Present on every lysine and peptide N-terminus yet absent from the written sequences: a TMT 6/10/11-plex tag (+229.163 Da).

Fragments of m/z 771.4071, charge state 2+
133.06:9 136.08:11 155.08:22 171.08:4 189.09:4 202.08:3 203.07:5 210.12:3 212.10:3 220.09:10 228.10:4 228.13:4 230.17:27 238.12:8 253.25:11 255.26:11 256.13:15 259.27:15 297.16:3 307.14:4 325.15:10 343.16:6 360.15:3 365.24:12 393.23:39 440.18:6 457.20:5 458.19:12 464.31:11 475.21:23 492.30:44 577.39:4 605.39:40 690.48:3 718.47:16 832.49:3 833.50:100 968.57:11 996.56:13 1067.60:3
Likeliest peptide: YVLLDYAPGTSN (confidence 99%)
Chemical formula: C68[13C]4H109N14[15N]O22
Monoisotopic mass: 1540.7976 Da
Share of listed intensity explained: 86%
Backbone bonds with an ion: 9 of 11
Neutral mass: 1540.800 Da
Peptide ends: one end was not made by the enzyme
Order not fixed by the main ion series: P8-T10
Annotation: y(1) +N at 133.06 | y(2) +S at 220.09 | y(5) +PGT at 475.21 | b(1) +Y at 393.23 | b(2) +V at 492.30 | b(3) +L at 605.39 | b(4) +L at 718.47 | b(5) +D at 833.50 | b(6) +Y at 996.56 | b(7) +A at 1067.60 | y(2)-H2O at 202.08 | y(2)-NH3 at 203.07 | y(4)-H2O at 360.15 | y(5)-H2O at 457.20 | y(5)-NH3 at 458.19 | a(1) at 365.24 | a(2) at 464.31 | a(3) at 577.39 | a(4) at 690.48 | a(6) at 968.57 | internal-PG at 155.08 | internal-TS-H2O at 171.08 | internal-TS at 189.09 | internal-PGT-H2O at 238.12 | internal-PGT at 256.13 | internal-PGTS at 343.16 | immonium Y at 136.08 | cleaved tag at 230.17

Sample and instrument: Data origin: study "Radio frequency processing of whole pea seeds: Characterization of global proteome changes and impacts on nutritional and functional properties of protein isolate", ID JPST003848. Sampled organism(s): Lathyrus oleraceus subsp. oleraceus. The sample: material: seed protein isolate. Enzyme used for proteolysis: trypsin. Which instrument? Q Exactive.